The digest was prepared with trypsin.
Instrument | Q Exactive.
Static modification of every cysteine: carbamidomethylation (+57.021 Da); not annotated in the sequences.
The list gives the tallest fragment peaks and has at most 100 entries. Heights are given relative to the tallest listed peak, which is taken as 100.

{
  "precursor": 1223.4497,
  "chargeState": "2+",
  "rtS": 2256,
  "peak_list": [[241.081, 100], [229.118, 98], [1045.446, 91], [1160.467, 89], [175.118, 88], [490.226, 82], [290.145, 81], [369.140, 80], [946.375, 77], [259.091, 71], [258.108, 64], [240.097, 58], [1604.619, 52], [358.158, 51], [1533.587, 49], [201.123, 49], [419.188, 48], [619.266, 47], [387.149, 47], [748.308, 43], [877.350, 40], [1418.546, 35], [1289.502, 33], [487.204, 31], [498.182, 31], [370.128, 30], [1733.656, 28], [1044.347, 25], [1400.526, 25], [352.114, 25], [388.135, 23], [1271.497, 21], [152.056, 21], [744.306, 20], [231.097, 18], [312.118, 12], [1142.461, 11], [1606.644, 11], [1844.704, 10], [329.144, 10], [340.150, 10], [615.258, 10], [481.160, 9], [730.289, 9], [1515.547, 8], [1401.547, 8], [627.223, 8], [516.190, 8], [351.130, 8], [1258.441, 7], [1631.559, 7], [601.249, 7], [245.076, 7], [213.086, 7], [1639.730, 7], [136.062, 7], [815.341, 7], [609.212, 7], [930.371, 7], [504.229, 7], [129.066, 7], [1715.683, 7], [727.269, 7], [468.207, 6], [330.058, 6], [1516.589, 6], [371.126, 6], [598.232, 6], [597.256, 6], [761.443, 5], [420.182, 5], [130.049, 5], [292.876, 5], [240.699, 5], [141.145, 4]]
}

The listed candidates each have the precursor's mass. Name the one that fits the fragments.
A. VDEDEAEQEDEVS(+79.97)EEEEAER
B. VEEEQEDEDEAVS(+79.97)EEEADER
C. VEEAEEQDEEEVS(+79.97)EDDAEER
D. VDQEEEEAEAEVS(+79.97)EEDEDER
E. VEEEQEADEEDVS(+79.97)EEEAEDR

Choice E (VEEEQEADEEDVS(+79.97)EEEAEDR).

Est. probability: 0.99
Interpreted peaks: 175.118 = y1, 201.123 = a2, 229.118 = b2, 231.097 = int. EE-CO, 240.097 = int. EQ-H2O, 241.081 = int. EE-H2O, 245.076 = int. DE, 258.108 = int. EQ, 259.091 = int. EE, 290.145 = y2, 329.144 = int. QEA, 340.150 = b3-H2O, 358.158 = b3, 369.140 = int. EEQ-H2O, 387.149 = int. EEQ, 388.135 = int. EEE, 419.188 = y3, 487.204 = b4, 490.226 = y4, 516.190 = int. EEEQ, 597.256 = b5-H2O, 598.232 = b5-NH3, 601.249 = y5-H2O, 615.258 = b5, 619.266 = y5, 727.269 = b6-NH3, 730.289 = y6-H2O, 744.306 = b6, 748.308 = y6, 815.341 = b7, 877.350 = y7, 930.371 = b8, 946.375 = y8-H3PO4, 1044.347 = y8, 1045.446 = y9-H3PO4, 1160.467 = y10-H3PO4, 1258.441 = y10, 1289.502 = y11-H3PO4, 1418.546 = y12-H3PO4, 1533.587 = y13-H3PO4, 1604.619 = y14-H3PO4, 1631.559 = y13, 1733.656 = y15-H3PO4